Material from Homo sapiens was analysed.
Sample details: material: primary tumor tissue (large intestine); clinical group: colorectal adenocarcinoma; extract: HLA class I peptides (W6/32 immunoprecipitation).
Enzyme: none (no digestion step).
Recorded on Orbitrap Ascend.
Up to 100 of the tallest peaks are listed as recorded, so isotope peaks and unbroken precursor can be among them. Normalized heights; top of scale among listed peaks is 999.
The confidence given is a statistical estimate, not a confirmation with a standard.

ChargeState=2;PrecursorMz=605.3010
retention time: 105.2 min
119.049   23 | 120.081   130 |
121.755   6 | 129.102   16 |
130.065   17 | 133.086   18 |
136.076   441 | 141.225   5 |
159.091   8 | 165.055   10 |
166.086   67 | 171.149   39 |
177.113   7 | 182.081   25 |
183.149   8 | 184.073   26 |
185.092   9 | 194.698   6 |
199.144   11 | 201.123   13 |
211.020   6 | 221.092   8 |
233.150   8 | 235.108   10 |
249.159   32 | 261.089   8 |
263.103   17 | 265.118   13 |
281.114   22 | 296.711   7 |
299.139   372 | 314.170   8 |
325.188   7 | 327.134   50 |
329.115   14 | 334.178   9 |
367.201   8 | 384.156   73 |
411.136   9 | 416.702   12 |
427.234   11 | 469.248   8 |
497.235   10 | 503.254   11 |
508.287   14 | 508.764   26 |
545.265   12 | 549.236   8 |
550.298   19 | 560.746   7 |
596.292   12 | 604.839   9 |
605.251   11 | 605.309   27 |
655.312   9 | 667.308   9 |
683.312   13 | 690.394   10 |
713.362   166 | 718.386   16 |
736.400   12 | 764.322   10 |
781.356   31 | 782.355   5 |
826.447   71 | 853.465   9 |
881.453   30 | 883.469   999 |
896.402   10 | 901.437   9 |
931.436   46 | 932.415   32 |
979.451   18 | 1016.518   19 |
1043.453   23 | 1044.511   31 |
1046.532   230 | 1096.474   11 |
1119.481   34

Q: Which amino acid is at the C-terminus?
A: Residue: phenylalanine (F).

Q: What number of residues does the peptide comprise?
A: Peptide length = 9 residues.

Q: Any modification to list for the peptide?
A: No, nothing to report.

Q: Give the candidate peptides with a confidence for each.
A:
#1 YYGLYRDLF | 0.99

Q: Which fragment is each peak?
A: y1 166.09, y4 550.30, y5 713.36, y6 826.45, y7 883.47, y8 1046.53, b2 327.13, b3 384.16, b4 497.24, b7 931.44, b8 1044.51, a2 299.14, a4 469.25, a8 1016.52, prec-H2O++ 596.29, int YG 221.09, int YGL 334.18, imm F 120.08, imm Y 136.08

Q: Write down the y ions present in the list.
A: y1, y4, y5, y6, y7 and y8.

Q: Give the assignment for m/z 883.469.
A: m/z 883.469 = y7; the last 7 residues (GLYRDLF), charge 1+.

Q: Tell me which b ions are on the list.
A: b2, b3, b4, b7 and b8.

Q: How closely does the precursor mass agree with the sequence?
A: From the calculated m/z, 605.3006, an error of +0.7 ppm follows.